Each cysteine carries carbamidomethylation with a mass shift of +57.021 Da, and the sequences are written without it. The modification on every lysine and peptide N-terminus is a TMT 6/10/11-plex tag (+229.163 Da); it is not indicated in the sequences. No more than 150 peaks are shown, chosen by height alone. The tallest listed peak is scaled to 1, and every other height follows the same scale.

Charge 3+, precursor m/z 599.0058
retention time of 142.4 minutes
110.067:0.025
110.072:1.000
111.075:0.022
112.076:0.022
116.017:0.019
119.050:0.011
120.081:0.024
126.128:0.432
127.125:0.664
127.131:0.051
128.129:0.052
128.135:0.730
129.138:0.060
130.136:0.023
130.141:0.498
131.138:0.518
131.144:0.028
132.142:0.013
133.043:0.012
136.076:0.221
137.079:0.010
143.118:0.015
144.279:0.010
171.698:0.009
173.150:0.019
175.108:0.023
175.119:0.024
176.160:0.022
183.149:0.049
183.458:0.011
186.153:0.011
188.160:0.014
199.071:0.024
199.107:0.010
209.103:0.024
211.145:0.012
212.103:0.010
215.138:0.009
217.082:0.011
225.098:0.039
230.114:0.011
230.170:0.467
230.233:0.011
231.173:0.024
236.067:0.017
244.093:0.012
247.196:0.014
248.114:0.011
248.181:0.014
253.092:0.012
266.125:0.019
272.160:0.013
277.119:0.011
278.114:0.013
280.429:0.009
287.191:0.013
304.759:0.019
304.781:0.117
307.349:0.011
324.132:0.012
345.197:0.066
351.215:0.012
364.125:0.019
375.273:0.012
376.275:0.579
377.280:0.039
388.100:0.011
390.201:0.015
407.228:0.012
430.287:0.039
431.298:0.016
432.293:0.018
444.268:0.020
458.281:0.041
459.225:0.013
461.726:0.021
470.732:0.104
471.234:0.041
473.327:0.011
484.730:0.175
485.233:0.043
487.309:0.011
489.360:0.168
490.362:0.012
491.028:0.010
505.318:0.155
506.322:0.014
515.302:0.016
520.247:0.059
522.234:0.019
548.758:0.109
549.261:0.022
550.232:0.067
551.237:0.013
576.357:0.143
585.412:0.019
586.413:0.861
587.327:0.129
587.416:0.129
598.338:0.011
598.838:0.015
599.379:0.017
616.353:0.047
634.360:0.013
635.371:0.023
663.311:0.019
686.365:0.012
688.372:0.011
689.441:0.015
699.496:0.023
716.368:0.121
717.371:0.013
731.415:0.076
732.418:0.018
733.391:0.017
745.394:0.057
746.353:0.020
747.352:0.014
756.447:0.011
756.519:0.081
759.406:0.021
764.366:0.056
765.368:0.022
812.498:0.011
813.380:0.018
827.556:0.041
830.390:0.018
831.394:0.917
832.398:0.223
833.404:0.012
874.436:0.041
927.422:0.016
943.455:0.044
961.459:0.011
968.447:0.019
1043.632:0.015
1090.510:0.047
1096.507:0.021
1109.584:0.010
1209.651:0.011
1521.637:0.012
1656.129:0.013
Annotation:
y1	376.275
y2	489.360
y3	586.413
y4	699.496
y5	756.519
y6	827.556
b1	345.197
b2	458.281
b3	587.327
b4	716.368
b5	831.394
b6	968.447
b6++	484.730
b7++	520.247
b8	1096.507
b8++	548.758
b5-H2O	813.380
a2	430.287
a4	688.372
int. IP-CO	183.149
int. HA	209.103
int. IP	211.145
int. DH-CO	225.098
int. DH	253.092
int. HAG	266.125
int. DHA	324.132
Imm-H	110.072
intact tag	230.170
tag reporter	126.128
tag reporter	127.125
tag reporter	127.131
tag reporter	128.129
tag reporter	128.135
tag reporter	129.138
tag reporter	130.136
tag reporter	130.141
tag reporter	131.138
tag reporter	131.144
Imm-H 13C	111.075
tag reporter 13C	132.142
intact tag 13C	231.173
y1 13C	377.280
b6++ 13C	485.233
y2 13C	490.362
b8++ 13C	549.261
y3 13C	587.416
b4 13C	717.371
b5 13C	832.398
b5 13C2	833.404
Peptide: DLEEDHAGIPLK
Reliability: firm
Could also be: none close
Modified residues: only the fixed ones
Molecular formula: C74[13C]8H133N17[15N]2O25
Intensity explained: 79%
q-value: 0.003
Precursor neutral mass: 1793.996 Da

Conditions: The specimen is from Platynereis dumerilii. Recorded for this sample: material: head; time: immature; mixed in run: new moon and free-running full moon, immature heads. Protein cleavage by trypsin. For these measurements the instrument was Q Exactive and fragmentation was done by HCD.